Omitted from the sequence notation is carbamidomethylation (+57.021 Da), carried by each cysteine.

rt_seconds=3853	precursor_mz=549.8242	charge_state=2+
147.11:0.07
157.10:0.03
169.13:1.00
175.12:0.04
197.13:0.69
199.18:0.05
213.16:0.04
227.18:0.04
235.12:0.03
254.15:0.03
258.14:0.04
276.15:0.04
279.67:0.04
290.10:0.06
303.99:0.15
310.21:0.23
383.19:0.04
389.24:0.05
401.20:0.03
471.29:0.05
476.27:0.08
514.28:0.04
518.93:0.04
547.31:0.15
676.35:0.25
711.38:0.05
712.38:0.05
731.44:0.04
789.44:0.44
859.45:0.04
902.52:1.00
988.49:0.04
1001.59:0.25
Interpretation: PVLLEASLEK
Probability: 99%
Modified residues: none
Chemical formula: C50H87N11O16
Error: +0.6 ppm
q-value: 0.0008
Neutral mass: 1097.634 Da
Peak identities: 147.11 is y1, 169.13 is a2, 197.13 is b2, 199.18 is LL-28 internal, 213.16 is VL internal, 227.18 is LL internal, 258.14 is y2-18, 276.15 is y2, 310.21 is b3, 389.24 is y3, 401.20 is LEAS internal, 476.27 is y4, 547.31 is y5, 676.35 is y6, 789.44 is y7, 902.52 is y8, 1001.59 is y9

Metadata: This one is from Danio rerio. Experimental condition: material: photoreceptor outer segments (retina); genotype: bbs1 knockout; time: adult, 5 months; extract: sucrose gradient enriched outer segments. The sample was digested using trypsin. These are HCD spectra acquired on Q Exactive HF.